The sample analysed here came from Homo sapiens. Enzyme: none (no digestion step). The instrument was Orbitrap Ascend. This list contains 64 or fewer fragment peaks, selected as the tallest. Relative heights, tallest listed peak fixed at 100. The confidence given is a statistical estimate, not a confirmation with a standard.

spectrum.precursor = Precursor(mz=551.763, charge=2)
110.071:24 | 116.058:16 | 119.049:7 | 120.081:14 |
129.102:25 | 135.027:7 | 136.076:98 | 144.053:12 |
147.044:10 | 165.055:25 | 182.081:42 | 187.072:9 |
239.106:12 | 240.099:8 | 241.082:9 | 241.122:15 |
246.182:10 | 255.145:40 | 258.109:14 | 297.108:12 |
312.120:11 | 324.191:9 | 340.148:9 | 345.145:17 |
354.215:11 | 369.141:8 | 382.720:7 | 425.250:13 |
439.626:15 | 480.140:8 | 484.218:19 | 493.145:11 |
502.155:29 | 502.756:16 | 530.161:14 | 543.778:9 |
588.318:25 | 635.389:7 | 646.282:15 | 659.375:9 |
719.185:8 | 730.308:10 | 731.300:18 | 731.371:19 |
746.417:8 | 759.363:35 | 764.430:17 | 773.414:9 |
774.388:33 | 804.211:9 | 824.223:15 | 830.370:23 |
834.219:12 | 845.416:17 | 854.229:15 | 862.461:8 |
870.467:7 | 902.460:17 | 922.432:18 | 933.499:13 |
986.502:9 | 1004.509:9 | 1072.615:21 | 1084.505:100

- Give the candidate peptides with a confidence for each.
  QEAGEYAVHV (99%)

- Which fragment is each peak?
  y2+ = 255.15, y3+ = 354.22, y4+ = 425.25, y5+ = 588.32, y7+ = 774.39, y8+ = 845.42, b2+ = 258.11, b2-H2O+ = 240.10, b2-NH3+ = 241.08, b3-NH3+ = 312.12, b4-NH3+ = 369.14, b7-H2O+ = 731.30, b8-H2O+ = 830.37, b9-H2O++ = 484.22, imm H = 110.07, imm Y = 136.08

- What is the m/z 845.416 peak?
  m/z 845.416, ion y8+, the last 8 residues (AGEYAVHV), charge 1+.

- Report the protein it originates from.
  Filamin-A (FLNA, P21333), residues 638 to 647.

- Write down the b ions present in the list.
  b2.